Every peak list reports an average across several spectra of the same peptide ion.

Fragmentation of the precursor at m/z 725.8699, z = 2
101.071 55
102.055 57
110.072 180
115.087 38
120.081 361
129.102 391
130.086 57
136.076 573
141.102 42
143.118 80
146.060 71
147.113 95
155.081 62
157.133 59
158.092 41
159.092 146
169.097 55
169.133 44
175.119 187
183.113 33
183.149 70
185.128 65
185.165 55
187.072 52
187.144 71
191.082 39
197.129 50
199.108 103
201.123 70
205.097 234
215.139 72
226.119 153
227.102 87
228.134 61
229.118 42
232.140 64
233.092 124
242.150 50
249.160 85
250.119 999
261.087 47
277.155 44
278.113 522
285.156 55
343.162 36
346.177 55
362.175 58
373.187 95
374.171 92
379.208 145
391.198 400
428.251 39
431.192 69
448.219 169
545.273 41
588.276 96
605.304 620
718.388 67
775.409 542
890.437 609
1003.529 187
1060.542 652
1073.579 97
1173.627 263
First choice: NYLGIDGIPEFGR
Confidence in the match: 75%
Close rivals: NYLGIDGLPEFGR [25%]
Explained peaks for the first candidate: {"250.119": "a2", "1060.542": "y10", "605.304": "y5", "890.437": "y8", "136.076": "imm Y", "775.409": "y7", "278.113": "b2", "391.198": "b3", "120.081": "imm F", "1173.627": "y11", "205.097": "internal-FG", "175.119": "y1", "1003.529": "y9", "448.219": "b4", "379.208": "y3", "199.108": "internal-PE-CO", "588.276": "y5-NH3", "373.187": "b3-H2O", "374.171": "b3-NH3", "227.102": "internal-PE", "249.160": "internal-YL-CO", "201.123": "internal-ID-CO", "431.192": "b4-NH3", "718.388": "y6", "232.140": "y2", "102.055": "imm E", "261.087": "b2-NH3", "277.155": "internal-YL", "229.118": "internal-ID", "158.092": "y1-NH3", "343.162": "internal-GIDG"}

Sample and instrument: Sample: Escherichia coli. For these spectra the fragmentation method was HCD.